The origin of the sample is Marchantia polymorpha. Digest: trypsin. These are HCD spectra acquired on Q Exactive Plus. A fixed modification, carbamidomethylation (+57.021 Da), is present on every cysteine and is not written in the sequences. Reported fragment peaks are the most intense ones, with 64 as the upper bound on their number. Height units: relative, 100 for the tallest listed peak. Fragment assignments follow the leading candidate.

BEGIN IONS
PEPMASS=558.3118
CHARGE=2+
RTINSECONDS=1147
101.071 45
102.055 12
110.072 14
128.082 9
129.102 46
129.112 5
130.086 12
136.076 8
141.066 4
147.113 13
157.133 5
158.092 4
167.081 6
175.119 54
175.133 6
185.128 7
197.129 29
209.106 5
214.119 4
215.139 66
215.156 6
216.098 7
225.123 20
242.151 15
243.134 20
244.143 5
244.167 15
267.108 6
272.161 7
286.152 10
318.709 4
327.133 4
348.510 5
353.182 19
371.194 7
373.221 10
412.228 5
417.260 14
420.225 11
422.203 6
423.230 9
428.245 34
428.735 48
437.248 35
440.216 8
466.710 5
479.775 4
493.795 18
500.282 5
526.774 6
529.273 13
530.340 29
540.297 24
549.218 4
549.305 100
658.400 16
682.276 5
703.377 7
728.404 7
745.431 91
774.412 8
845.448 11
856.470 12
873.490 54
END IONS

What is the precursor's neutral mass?
1114.609 Da = 2 × (m/z − 1.00728).

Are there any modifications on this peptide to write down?
None.

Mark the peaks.
y(1) +R (175.119) | y(3) +NK (417.260) | y(4) +L (530.340) | y(5) +Q (658.400) | y(6) +S (745.431) | y(6)²⁺ (373.221) | y(7) +Q (873.490) | y(7)²⁺ (437.248) | y(8)²⁺ +L (493.795) | b(2) +EL (243.134) | b(3) +Q (371.194) | y(1)-NH3 (158.092) | y(6)-NH3 (728.404) | y(7)-NH3 (856.470) | y(7)-H2O²⁺ (428.245) | y(7)-NH3²⁺ (428.735) | b(2)-H2O (225.123) | b(3)-H2O (353.182) | b(4)-H2O (440.216) | a(1) (102.055) | a(2) (215.139) | p-H2O²⁺ (549.305) | internal-QS (216.098) | internal-LQ (242.151) | Imm-Q (101.071)

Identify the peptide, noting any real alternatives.
ELQSQLNKR
Probability: 0.99

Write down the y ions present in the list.
y1, y3, y4, y5, y6, y7 and y8.

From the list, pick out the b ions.
b2 and b3.